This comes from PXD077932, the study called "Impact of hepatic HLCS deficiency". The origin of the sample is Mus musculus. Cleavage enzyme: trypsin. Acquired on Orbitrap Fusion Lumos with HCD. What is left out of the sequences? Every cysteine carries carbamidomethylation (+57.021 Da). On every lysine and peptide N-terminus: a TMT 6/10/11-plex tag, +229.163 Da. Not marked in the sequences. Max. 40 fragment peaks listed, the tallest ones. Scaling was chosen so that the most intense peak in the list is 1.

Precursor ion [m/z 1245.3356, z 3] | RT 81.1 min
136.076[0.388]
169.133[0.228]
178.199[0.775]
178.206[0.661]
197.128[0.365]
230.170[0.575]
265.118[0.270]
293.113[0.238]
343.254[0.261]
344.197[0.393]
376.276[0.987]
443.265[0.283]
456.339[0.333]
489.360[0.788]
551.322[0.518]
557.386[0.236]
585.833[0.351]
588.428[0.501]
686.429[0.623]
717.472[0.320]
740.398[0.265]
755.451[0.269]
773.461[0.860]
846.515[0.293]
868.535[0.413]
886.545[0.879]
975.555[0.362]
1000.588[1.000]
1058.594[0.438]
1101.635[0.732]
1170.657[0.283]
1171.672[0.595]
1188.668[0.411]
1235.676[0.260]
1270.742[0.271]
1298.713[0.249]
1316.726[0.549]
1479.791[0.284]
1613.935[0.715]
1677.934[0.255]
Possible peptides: {"IITESLNTSQYTYEIAPVFVLM(+15.99)EEEVLK": "confident"}
Modifications: oxidation on M22
Formula: C165[13C]8H275N33[15N]2O53S
Theoretical neutral mass: 3732.9829 Da
Precursor error: +0.5 ppm
Explained intensity: 86%
Bonds covered: 19 of 27
Protein's organism: Mus musculus
Residues the ladder does not order: T12-A16, P17-V20, L21-M22
Interpreted peaks: [(136.076, "immonium Y"), (169.133, "int PV-CO"), (197.128, "int PV"), (230.170, "whole tag"), (265.118, "int YT"), (293.113, "int YE"), (343.254, "b1"), (344.197, "int PVF"), (376.276, "y1"), (443.265, "int PVFV"), (456.339, "b2"), (489.360, "y2"), (557.386, "b3"), (588.428, "y3"), (686.429, "b4"), (717.472, "y4"), (755.451, "b5-H2O"), (773.461, "b5"), (846.515, "y5"), (868.535, "b6-H2O"), (886.545, "b6"), (975.555, "y6"), (1000.588, "b7"), (1058.594, "y7-CH4SO"), (1101.635, "b8"), (1170.657, "b9-H2O"), (1171.672, "y8-CH4SO"), (1188.668, "b9"), (1235.676, "y8"), (1270.742, "y9-CH4SO"), (1298.713, "b10-H2O"), (1316.726, "b10"), (1479.791, "b11"), (1613.935, "y12-CH4SO"), (1677.934, "y12")]